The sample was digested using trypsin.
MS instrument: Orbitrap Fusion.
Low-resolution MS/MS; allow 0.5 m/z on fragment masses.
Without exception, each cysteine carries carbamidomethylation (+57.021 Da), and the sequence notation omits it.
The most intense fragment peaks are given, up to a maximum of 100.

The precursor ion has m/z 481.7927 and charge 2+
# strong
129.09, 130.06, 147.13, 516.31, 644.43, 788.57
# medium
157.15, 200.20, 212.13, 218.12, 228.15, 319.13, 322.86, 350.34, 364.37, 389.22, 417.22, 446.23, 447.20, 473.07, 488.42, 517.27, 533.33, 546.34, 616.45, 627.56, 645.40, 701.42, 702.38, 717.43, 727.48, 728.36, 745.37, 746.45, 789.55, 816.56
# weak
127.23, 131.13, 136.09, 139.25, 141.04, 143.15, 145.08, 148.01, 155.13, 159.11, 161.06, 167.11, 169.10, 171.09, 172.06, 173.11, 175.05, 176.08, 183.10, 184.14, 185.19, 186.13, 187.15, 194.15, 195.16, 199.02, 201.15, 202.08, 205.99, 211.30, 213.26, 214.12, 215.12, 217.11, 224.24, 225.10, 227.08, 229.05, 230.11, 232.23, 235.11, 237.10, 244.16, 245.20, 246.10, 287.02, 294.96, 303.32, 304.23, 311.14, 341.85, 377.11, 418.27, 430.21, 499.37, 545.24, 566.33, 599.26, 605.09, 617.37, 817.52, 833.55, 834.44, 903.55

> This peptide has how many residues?
8 residues.

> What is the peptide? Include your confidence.
RFLVQTAK
Certainty: 0.99
Could also be: n/a

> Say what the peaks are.
147.13  y1+
218.12  y2+
319.13  y3+
447.20  y4+
546.34  y5+
417.22  b3+
516.31  b4+
644.43  b5+
322.86  b5++
745.37  b6+
816.56  b7+
200.20  y2-H2O+
430.21  y4-NH3+
499.37  b4-NH3+
727.48  b6-H2O+
129.09  a1+
389.22  a3+
418.27  b3+ isotope
517.27  b4+ isotope
645.40  b5+ isotope
746.45  b6+ isotope
817.52  b7+ isotope

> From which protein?
ATP-binding protein (MSMEG_1934, A0QTR2), residues 49 to 56.